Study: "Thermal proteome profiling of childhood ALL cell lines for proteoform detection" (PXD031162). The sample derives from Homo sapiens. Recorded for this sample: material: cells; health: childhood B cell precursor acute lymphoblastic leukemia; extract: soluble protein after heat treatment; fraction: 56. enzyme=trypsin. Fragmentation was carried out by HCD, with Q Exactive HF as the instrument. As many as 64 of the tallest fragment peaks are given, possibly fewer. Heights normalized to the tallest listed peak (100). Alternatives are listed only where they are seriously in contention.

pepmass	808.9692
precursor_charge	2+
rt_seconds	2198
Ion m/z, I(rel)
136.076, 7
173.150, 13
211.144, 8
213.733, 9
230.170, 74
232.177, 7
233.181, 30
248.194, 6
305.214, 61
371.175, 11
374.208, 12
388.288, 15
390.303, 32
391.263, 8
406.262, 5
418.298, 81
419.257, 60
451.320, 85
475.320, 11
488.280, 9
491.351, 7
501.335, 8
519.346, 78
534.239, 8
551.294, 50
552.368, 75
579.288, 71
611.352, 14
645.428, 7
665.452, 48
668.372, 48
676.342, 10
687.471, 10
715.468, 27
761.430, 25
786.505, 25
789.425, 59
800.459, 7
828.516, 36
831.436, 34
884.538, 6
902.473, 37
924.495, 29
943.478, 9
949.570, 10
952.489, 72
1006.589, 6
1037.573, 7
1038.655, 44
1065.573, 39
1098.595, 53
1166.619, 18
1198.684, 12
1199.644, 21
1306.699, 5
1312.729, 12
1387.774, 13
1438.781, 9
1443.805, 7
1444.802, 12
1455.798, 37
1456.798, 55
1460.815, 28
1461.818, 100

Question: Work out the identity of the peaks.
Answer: 451.32 -> y1; 611.35 -> y2; 668.37 -> y3; 831.44 -> y4; 902.47 -> y5; 1098.60 -> y7; 1199.64 -> y8; 418.30 -> b1; 519.35 -> b2; 715.47 -> b4; 786.51 -> b5; 949.57 -> b6; 1006.59 -> b7; 1166.62 -> b8; 501.34 -> b2-H2O; 390.30 -> a1; 491.35 -> a2; 687.47 -> a4; 800.46 -> p-NH3 2+; 136.08 -> Y immonium; 305.21 -> intact tag

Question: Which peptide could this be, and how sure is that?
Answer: (tmtpro)-LTPVAYGC(cam)K(tmtpro) 99%